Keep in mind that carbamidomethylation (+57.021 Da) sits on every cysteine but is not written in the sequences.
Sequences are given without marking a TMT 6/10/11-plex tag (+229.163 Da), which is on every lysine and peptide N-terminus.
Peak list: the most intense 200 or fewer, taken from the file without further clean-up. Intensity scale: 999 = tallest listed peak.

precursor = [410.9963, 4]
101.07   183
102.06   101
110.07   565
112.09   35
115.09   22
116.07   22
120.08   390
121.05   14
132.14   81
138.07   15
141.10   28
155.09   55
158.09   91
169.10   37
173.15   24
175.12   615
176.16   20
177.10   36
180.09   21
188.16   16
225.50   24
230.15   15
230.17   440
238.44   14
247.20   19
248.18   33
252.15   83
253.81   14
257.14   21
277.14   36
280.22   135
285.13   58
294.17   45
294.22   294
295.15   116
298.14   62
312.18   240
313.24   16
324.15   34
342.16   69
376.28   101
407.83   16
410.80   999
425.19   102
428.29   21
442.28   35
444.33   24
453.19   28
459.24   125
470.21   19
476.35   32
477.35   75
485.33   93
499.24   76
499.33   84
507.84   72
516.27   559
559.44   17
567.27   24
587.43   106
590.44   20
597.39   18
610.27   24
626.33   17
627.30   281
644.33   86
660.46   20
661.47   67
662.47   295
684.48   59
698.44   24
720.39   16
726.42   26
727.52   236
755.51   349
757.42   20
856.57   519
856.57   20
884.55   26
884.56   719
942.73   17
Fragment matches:
175.12	y1
312.18	y2
459.24	y3
516.27	y4
644.33	y5
587.43	b1
294.22	b1^2
684.48	b2
755.51	b3
884.56	b4
499.33	b5^2
158.09	y1-NH3
294.17	y2-H2O
295.15	y2-NH3
499.24	y4-NH3
627.30	y5-NH3
559.44	a1
727.52	a3
856.57	a4
141.10	internal PA-CO
169.10	internal PA
257.14	internal FH-CO
285.13	internal FH
298.14	internal PAE
342.16	internal GFH
470.21	internal QGFH
101.07	Q immonium
102.06	E immonium
110.07	H immonium
112.09	R-NH3 immonium
120.08	F immonium
230.17	tag ion
Hits: {"KPAELQGFHR": 0.99}
PTMs: only the fixed ones; Mass error: -0.2 ppm; Matched intensity: 69%; Bond coverage: 9 of 9; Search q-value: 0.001; Precursor neutral mass: 1639.956 Da; Order not shown by the fragments: none

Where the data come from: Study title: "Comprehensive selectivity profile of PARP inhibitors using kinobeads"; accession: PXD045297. The sample is from Homo sapiens. Sample conditions: material: lysate mix of HEK293, K-562, HepG2 cells and placenta; method: kinobeads pull-down, TMT labelled. The protease used was trypsin.